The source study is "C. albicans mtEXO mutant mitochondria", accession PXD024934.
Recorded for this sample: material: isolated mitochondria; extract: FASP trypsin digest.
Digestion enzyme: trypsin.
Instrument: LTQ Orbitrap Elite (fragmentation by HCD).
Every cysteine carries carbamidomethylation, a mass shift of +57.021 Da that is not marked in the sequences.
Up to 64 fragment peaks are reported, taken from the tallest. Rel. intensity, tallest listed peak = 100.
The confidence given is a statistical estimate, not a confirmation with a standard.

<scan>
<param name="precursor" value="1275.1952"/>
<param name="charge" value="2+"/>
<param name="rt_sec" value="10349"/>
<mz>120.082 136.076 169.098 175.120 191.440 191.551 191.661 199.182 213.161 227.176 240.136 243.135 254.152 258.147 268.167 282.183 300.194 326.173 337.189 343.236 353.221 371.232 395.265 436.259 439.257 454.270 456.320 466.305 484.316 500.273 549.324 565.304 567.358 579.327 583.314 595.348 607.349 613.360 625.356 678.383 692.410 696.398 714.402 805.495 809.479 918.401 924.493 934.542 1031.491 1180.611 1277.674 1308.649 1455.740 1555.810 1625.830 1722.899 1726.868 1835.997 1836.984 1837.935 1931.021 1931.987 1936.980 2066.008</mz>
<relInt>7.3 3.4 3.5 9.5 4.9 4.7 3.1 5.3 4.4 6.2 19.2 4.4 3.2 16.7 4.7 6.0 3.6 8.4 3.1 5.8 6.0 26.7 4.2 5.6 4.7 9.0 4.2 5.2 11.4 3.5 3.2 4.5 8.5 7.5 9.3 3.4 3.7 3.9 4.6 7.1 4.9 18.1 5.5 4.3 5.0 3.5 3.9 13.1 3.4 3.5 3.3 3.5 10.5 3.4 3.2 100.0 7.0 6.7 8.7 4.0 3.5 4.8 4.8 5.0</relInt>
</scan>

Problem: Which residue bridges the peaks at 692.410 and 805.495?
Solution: The observed gap, 113.085, agrees with the residue mass of leucine or isoleucine (L/I), 113.084.

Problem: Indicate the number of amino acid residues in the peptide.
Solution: 22 residues.

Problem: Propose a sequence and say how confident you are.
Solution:
1) ASVLIETIPAVFQMDEIIYQLR - 0.99

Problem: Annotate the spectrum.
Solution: 175.120: y1 | 579.327: y4 | 692.410: y5 | 805.495: y6 | 934.542: y7 | 1180.611: y9 | 1455.740: y11 | 1625.830: y13 | 1722.899: y14 | 1835.997: y15 | 258.147: b3 | 371.232: b4 | 484.316: b5 | 613.360: b6 | 714.402: b7 | 240.136: b3-H2O | 353.221: b4-H2O | 466.305: b5-H2O | 595.348: b6-H2O | 696.398: b7-H2O | 809.479: b8-H2O | 1726.868: b16-H2O | 343.236: a4 | 456.320: a5 | 169.098: PA internal | 199.182: LI-CO internal | 213.161: VL internal | 227.176: LI internal | 243.135: IE internal | 268.167: PAV internal | 282.183: IPA internal | 300.194: SVL internal | 120.082: immonium F | 136.076: immonium Y

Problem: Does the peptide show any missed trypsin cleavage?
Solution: None were missed.

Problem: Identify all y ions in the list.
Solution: y1, y4, y5, y6, y7, y9, y11, y13, y14 and y15.

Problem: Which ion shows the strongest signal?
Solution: m/z 1722.899 represents y14, namely the last 14 residues (PAVFQMDEIIYQLR), charge 1+.